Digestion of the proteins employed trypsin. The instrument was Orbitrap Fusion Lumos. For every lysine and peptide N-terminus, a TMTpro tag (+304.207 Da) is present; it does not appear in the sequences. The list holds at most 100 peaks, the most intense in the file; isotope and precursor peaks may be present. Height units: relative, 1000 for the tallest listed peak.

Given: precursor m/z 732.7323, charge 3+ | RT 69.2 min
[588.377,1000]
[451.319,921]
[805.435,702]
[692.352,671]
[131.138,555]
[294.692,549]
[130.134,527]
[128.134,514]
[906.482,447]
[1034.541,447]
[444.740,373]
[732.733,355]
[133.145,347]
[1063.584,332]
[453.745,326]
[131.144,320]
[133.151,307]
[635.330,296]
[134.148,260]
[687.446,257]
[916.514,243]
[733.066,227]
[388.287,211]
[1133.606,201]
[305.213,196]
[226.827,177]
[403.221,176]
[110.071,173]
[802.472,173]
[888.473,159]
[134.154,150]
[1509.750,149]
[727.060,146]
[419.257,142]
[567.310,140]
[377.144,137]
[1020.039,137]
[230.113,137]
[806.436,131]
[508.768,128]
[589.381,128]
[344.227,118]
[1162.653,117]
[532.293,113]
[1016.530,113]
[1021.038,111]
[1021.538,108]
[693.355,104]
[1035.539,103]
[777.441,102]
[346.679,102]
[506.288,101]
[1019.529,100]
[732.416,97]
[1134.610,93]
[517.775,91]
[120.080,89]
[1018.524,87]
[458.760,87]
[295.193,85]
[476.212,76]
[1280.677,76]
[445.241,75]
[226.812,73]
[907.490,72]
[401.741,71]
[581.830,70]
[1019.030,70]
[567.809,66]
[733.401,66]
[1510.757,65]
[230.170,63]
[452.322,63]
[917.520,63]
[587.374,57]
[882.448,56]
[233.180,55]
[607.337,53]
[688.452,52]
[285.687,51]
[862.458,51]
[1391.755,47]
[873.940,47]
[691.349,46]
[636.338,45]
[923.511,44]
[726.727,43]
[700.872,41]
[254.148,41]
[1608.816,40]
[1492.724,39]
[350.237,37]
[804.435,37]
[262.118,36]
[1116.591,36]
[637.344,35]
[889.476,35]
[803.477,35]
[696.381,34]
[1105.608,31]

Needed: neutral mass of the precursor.
From (m/z − 1.00728) × 3 we get 2195.175 Da.

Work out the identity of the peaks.
y1+ (451.319), y2+ (588.377), y2++ (294.692), y3+ (687.446), y3++ (344.227), y4+ (802.472), y4++ (401.741), y5+ (916.514), y5++ (458.760), y6+ (1063.584), y6++ (532.293), y7+ (1162.653), y7++ (581.830), y9+ (1391.755), y9++ (696.381), b1+ (419.257), b2+ (506.288), b3+ (635.330), b4+ (692.352), b5+ (805.435), b6+ (906.482), b7+ (1034.541), b8+ (1133.606), b9+ (1280.677), b11+ (1509.750), b12+ (1608.816), b6-H2O+ (888.473), b7-H2O+ (1016.530), b8-NH3+ (1116.591), b11-NH3+ (1492.724), a3+ (607.337), a5+ (777.441), a8+ (1105.608), parent-H2O+++ (726.727), parent-NH3+++ (727.060), parent+++ (732.733), internal-TQ (230.113), internal-FN (262.118), internal-FND (377.144), internal-VFND (476.212), imm. H (110.071), imm. F (120.080), intact tag (305.213), tag reporter (128.134), tag reporter (130.134), tag reporter (131.138), tag reporter (131.144), tag reporter (133.145), tag reporter (133.151), tag reporter (134.148), tag reporter (134.154), y2++ isotope (295.193), y1+ isotope (452.322), y2+ isotope (589.381), b3+ isotope (636.338), b3+ 2nd isotope (637.344), y3+ isotope (688.452), b4+ isotope (693.355), parent+++ isotope (733.066), parent+++ 2nd isotope (733.401), y4+ isotope (803.477), b5+ isotope (806.436), b6-H2O+ isotope (889.476), b6+ isotope (907.490), y5+ isotope (917.520), b7+ isotope (1035.539), b8+ isotope (1134.610), b11+ isotope (1510.757)

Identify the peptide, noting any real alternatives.
NSEGLTQVFNDVHK
Conf.: very high, 99%

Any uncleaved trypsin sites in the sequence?
Missed sites: 0.

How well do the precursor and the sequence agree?
Referenced to the computed m/z of 732.7350, the error is -3.7 ppm.